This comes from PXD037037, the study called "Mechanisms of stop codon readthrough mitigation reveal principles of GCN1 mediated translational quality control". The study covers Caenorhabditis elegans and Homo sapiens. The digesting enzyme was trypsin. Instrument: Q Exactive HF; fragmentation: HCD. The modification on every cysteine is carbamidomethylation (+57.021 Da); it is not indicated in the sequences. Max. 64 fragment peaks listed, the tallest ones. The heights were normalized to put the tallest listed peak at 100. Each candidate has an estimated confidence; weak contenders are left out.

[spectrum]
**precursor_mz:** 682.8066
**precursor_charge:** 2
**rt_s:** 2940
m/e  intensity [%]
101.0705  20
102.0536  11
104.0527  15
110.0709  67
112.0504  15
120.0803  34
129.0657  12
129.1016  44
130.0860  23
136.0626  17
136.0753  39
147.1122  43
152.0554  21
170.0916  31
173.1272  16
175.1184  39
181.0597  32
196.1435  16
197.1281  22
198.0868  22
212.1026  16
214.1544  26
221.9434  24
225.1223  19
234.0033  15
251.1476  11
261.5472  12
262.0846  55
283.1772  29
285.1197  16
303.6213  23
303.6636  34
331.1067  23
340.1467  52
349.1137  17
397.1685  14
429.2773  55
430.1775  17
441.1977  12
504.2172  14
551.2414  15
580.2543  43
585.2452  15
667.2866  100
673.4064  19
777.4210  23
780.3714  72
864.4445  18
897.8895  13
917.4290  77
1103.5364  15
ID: unknown